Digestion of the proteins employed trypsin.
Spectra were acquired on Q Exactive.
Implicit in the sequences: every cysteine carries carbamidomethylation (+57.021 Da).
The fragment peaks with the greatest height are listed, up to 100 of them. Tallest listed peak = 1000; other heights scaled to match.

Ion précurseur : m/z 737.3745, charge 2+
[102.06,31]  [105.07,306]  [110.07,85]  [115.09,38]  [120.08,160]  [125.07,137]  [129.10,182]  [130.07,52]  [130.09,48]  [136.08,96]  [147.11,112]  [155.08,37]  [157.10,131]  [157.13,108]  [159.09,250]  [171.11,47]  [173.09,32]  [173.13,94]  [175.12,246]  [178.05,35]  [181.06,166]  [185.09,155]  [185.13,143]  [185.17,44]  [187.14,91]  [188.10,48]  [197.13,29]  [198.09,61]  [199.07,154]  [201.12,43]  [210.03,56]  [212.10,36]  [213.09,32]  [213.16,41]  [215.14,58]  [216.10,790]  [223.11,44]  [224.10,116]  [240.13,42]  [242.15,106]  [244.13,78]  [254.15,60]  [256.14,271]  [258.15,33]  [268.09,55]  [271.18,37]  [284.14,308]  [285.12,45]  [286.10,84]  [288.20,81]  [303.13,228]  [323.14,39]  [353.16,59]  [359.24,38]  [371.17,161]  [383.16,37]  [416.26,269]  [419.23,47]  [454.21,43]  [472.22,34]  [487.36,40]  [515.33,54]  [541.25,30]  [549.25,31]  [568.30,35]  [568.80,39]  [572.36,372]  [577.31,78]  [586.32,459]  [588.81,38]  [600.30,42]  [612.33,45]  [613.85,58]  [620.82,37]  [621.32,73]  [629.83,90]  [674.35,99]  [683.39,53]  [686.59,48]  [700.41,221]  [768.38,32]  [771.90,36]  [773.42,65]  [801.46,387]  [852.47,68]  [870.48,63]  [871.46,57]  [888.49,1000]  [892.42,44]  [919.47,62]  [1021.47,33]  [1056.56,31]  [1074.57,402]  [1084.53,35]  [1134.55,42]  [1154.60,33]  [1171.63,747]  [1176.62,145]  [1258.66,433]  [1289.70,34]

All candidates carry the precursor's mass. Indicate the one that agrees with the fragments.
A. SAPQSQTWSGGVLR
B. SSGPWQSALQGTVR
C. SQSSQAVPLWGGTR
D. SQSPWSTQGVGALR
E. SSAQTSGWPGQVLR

Result: D, SQSPWSTQGVGALR.

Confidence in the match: 0.99
Peak annotations: [(129.10, "int. GV-CO"), (157.10, "int. GV"), (157.13, "int. AL-CO"), (159.09, "imm. W"), (175.12, "y1"), (185.09, "int. SP"), (185.13, "int. AL"), (188.10, "a2"), (198.09, "b2-H2O"), (199.07, "b2-NH3"), (216.10, "b2"), (242.15, "int. GAL"), (256.14, "int. PW-CO"), (271.18, "y2-NH3"), (284.14, "int. PW"), (285.12, "b3-H2O"), (286.10, "b3-NH3"), (288.20, "y2"), (303.13, "b3"), (359.24, "y3"), (371.17, "int. SPW"), (383.16, "b4-NH3"), (416.26, "y4"), (472.22, "int. PWST"), (515.33, "y5"), (572.36, "y6"), (577.31, "y11-H2O 2+"), (586.32, "y11 2+"), (620.82, "y12-H2O 2+"), (621.32, "y12-NH3 2+"), (629.83, "y12 2+"), (683.39, "y7-NH3"), (700.41, "y7"), (801.46, "y8"), (870.48, "y9-H2O"), (871.46, "y9-NH3"), (888.49, "y9"), (1056.56, "y10-H2O"), (1074.57, "y10"), (1154.60, "y11-NH3"), (1171.63, "y11"), (1258.66, "y12")]